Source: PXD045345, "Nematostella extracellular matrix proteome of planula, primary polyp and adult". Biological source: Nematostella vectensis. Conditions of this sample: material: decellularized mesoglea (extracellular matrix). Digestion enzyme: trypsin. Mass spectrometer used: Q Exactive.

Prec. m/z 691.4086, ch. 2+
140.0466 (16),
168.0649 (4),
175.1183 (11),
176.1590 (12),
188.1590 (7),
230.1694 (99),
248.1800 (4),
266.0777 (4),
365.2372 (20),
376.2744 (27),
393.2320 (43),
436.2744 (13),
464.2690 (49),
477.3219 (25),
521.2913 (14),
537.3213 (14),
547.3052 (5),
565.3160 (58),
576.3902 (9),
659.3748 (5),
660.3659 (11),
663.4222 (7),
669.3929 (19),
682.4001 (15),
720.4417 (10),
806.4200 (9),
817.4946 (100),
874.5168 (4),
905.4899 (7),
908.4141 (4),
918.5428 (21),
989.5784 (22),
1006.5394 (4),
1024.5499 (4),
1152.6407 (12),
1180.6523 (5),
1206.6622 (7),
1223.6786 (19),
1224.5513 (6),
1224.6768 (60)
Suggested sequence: [TMT6plex]-YATPGSVTK[TMT6plex] - 0.99
Modifications: a TMT 6/10/11-plex tag on the N-terminus and a TMT 6/10/11-plex tag on K9; Theoretical neutral mass: 1380.8019 Da; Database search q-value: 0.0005; Protein: Importin N-terminal domain-containing protein (NEMVEDRAFT_v1g177781, A7RH01); Position in protein: 234-242; Organism: Nematostella vectensis; Observed mass: 1380.803 Da; Order taken from the database: none
What each peak is:
230.1694  whole tag
365.2372  a1
376.2744  y1
393.2320  b1
436.2744  a2
464.2690  b2
477.3219  y2
537.3213  a3
547.3052  b3-H2O
565.3160  b3
576.3902  y3
663.4222  y4
682.4001  parent-H2O++
720.4417  y5
806.4200  b6
817.4946  y6
905.4899  b7
918.5428  y7
989.5784  y8
1006.5394  b8